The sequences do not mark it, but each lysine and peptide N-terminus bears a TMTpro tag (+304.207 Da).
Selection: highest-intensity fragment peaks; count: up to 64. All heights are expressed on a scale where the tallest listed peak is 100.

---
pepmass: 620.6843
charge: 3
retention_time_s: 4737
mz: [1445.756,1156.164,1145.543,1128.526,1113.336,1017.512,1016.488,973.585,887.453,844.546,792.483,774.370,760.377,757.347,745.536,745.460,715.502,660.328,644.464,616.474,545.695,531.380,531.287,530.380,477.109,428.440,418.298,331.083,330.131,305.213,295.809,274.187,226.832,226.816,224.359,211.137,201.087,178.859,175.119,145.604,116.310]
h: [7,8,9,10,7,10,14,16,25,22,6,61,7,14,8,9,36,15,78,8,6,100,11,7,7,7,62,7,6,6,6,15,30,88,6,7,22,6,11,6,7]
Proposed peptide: ILIAEELNEQEVR
Conf.: 99%
Other contenders: none in contention
Mods: only the fixed ones
Calculated monoisotopic mass: 1859.0325 Da
Intensity explained: 67%
Bonds covered: 11 of 12
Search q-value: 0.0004
From protein: histidine kinase (Bd0620, Q6MQ63)
Organism: Bdellovibrio bacteriovorus
Precursor neutral mass: 1859.031 Da
Order taken from the database: Q10-E11
Annotation:
m/z 175.119: y1
m/z 274.187: y2
m/z 531.287: y4
m/z 660.328: y5
m/z 774.370: y6
m/z 887.453: y7
m/z 1016.488: y8
m/z 1145.543: y9
m/z 418.298: b1
m/z 531.380: b2
m/z 644.464: b3
m/z 715.502: b4
m/z 844.546: b5
m/z 973.585: b6
m/z 757.347: y6-NH3
m/z 616.474: a3
m/z 201.087: internal-AE
m/z 330.131: internal-AEE
m/z 305.213: cleaved tag

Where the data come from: Sample organism: Bdellovibrio bacteriovorus HD100. Recorded for this sample: strain: HD100 and K-12 MG1655; material: cell pellet; genotype: wild type; medium: Ca/HEPES buffer. The peptides come from proteins digested with trypsin. The instrument was Orbitrap Fusion Lumos.